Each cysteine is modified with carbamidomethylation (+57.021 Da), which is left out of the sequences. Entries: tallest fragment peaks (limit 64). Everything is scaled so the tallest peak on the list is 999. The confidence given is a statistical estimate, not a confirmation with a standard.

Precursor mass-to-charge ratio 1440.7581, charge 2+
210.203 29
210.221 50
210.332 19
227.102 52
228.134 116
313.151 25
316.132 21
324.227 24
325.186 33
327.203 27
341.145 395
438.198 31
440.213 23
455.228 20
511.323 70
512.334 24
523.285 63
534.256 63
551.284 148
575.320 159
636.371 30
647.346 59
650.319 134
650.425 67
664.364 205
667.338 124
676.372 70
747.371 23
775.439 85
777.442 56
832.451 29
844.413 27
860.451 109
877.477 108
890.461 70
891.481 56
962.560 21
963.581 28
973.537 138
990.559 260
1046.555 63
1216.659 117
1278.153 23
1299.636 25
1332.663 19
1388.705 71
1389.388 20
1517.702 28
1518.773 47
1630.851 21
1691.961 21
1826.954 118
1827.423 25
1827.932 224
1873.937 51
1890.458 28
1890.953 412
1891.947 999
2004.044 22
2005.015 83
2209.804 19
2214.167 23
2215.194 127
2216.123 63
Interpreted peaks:
575.320: y5
676.372: y6
775.439: y7
890.461: y8
1046.555: y10
1216.659: y12
1388.705: y14
1630.851: y16
1890.953: y18
2004.044: y19
2214.167: y21
228.134: b2
327.203: b3
667.338: b6
877.477: b8
990.559: b9
511.323: y5-CH4SO
1826.954: y18-CH4SO
650.319: b6-NH3
747.371: b7-NH3
860.451: b8-NH3
973.537: b9-NH3
962.560: a9
227.102: PE internal
316.132: PAM(+15.99) internal
324.227: PII internal
325.186: NPI internal
341.145: PEN internal
438.198: PENP internal
440.213: NVPE internal
551.284: PENPI internal
664.364: PENPII internal
Sequence: LNVPENPIIPYIEGDGIGVDVTPAM(+15.99)LK [very high]
Modifications: oxidation on M25
Molecular formula: C130H210N30O41S
Theoretical neutral mass: 2879.4990 Da
Error: +0.9 ppm
Share of listed intensity explained: 57%
Bonds covered: 13 of 26
From protein: Isocitrate dehydrogenase [NADP] (icd, P08200)
Position in protein: 21-47
Taxon: Escherichia coli
Observed mass: 2879.502 Da
Order taken from the database: L1-N2, P4-N6, P7-I8, P10-Y11, I12-E13, G14-D15, G16-I17, G18-V19, P23-K27

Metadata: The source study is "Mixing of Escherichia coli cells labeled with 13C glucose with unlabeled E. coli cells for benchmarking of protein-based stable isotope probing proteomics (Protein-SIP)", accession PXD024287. This one is from Escherichia coli. Experimental condition: strain: K-12; material: cell pellet; medium: M9 minimal medium with glucose. enzyme=trypsin. Instrument = Q Exactive Plus; fragmentation = HCD.